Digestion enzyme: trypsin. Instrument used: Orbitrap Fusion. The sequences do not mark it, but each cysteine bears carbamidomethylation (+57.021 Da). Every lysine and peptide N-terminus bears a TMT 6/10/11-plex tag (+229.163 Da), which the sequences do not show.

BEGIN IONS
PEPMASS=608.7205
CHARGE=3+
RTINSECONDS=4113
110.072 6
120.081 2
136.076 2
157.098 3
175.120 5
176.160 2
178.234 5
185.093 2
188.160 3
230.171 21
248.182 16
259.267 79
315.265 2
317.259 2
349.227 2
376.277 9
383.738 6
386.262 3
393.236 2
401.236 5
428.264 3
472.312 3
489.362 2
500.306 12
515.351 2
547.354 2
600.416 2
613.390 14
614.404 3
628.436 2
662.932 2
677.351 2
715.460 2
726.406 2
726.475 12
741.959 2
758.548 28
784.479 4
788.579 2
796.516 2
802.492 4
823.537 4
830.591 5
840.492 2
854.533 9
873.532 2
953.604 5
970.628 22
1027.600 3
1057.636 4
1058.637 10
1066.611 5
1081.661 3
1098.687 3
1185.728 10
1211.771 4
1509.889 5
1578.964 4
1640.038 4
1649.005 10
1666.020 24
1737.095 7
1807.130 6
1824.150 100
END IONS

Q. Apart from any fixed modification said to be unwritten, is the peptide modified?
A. No, nothing to report.

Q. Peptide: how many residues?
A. Its length is 12 residues.

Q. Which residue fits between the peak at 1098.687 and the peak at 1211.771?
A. Delta = 113.084; match: leucine or isoleucine (L/I) (residue mass 113.084).

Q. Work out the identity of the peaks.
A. 175.120: y1 | 758.548: y4 | 970.628: y6 | 1098.687: y7 | 1211.771: y8 | 662.932: y9^2+ | 401.236: b2 | 500.306: b3 | 613.390: b4 | 726.475: b5 | 854.533: b6 | 1066.611: b8 | 515.351: y2-17 | 628.436: y3-17 | 953.604: y6-17 | 1081.661: y7-17 | 472.312: a3 | 1824.150: prec | 796.516: int PDILK | 230.171: whole tag

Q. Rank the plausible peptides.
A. {"GNVLLQPDILKR": "99%"}

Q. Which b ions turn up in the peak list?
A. b2, b3, b4, b5, b6 and b8.

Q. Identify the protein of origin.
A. Transcriptional regulatory protein YdfI (ydfI, P96686), residues 120 to 131.

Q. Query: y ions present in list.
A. y1, y4, y6, y7, y8 and y9.

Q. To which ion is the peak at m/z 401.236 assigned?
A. m/z 401.236, ion b2, the first 2 residues (GN), charge 1+.